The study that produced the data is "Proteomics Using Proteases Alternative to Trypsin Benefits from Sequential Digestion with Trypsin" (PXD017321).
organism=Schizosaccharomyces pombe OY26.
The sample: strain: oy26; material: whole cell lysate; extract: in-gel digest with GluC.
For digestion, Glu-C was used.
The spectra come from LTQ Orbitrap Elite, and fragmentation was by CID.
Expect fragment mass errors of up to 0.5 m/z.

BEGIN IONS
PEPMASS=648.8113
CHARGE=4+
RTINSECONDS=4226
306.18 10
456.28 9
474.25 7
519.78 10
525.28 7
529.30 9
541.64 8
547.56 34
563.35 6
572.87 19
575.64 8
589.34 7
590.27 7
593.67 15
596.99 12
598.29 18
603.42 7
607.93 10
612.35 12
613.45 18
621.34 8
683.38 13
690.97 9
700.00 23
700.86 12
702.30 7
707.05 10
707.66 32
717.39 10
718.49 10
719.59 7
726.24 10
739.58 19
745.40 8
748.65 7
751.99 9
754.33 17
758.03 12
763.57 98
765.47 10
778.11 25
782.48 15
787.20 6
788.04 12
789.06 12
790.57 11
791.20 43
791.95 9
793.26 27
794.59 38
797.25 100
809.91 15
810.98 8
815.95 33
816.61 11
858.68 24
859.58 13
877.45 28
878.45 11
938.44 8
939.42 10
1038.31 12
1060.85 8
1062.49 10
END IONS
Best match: VLKTSGHVDKFADWMC[Carbamidomethyl]KDPATGE (0.99)
Mods: carbamidomethylation on C16; Chemical formula: C113H174N30O36S2; Calculated monoisotopic mass: 2591.2148 Da; Matched intensity: 21%; Bonds covered: 9 of 22; Protein match: Putative glycine--tRNA ligase (grs1, Q10179); Residues: 79-101; Protein's organism: Schizosaccharomyces pombe; Measured neutral mass: 2591.216 Da; Order not shown by the fragments: V1-S5, G6-D13, P19-A20, T21-G22
Peak labels: [(815.95, "b22^3"), (877.45, "y8"), (793.26, "b14^2"), (858.68, "b15^2"), (700.00, "b13^2"), (878.45, "y8 isotope"), (717.39, "y7"), (306.18, "y3"), (456.28, "y5-H2O"), (529.30, "b5"), (690.97, "y12^2 or b13-H2O^2"), (938.44, "b16^2"), (589.34, "y6"), (474.25, "y5")]